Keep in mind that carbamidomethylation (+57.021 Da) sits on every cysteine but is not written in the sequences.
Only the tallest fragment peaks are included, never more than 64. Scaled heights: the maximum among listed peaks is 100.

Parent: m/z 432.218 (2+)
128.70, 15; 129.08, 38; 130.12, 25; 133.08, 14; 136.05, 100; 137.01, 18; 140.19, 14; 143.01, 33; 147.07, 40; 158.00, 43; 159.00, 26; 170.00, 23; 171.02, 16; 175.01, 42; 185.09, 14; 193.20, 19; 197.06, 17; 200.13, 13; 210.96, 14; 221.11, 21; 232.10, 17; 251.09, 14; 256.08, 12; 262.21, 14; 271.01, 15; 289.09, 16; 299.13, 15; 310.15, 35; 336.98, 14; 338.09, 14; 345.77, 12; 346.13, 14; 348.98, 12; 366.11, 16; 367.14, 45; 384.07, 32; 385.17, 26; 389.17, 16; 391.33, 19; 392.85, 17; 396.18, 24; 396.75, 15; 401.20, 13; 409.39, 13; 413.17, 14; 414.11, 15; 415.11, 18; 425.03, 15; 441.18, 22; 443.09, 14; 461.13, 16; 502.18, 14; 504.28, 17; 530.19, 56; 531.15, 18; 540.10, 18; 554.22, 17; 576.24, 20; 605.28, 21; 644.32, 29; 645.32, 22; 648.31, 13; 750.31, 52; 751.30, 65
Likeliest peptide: IGYYGYK 99%
Modifications: none
Elemental formula: C43H58N8O11
Share of listed intensity explained: 30%
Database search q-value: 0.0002
Protein: Aminotransferase (Tery_3525, Q10YR0)
Stretches of unproven order: G2-Y3
Fragment ions: 129.08 -> y1-H2O+, 136.05 -> imm Y, 143.01 -> a2+, 147.07 -> y1+, 310.15 -> y2+, 367.14 -> y3+, 530.19 -> y4+, 531.15 -> y4+ isotope, 554.22 -> b5+, 750.31 -> y6+

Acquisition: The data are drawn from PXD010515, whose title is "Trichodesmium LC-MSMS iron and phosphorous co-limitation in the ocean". Species sampled: Trichodesmium erythraeum IMS101. Recorded for this sample: strain: IMS101. Protease for the digest: trypsin. The instrument was Orbitrap Fusion. MS2 resolution: low (0.5 m/z tolerance).